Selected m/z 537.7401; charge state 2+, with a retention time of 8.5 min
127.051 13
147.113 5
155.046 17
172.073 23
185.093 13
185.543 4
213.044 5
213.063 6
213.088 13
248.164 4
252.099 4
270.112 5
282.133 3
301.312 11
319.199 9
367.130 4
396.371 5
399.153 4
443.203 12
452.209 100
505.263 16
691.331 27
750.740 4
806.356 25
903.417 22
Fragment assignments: 147.113 is y(1); 248.164 is y(2); 319.199 is y(3); 505.263 is y(5); 691.331 is y(7); 806.356 is y(8); 903.417 is y(9); 452.209 is y(9)++; 172.073 is b(2); 443.203 is y(9)-H2O++; 155.046 is b(2)-NH3; 252.099 is b(3)-NH3; 367.130 is b(4)-NH3; 185.093 is internal PD-CO; 213.088 is internal PD; 270.112 is internal PDG; 399.153 is internal PDGE
Sequence: GNPDGEGEATK, very high
Modified residues: none
Error: +2.9 ppm
Intensity explained: 85%
Bond coverage: 7 of 10
From protein: Glucose-6-phosphate 1-dehydrogenase (G6PD, P11413)
Position in protein: 310-320
Organism: Homo sapiens
Peptide ends: one end was not made by the enzyme
Residues whose order the peaks leave open: G1-N2, G5-E6, G7-E8

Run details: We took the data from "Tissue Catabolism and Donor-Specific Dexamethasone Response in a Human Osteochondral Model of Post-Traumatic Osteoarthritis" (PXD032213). The sample comes from Homo sapiens. Sample conditions: material: explant culture medium; clinical group: normal (Collins grade 0-1); treatment: mechanical injury + TNF-alpha/IL-6/sIL-6R; dose: 60% strain impact; 25 ng/mL TNF-alpha + 50 ng/mL IL-6 + 250 ng/mL sIL-6R; time: pooled medium days 3-21; medium: low-glucose phenol red-free DMEM. The proteins had been digested by trypsin. Acquired on Q Exactive HF-X with HCD.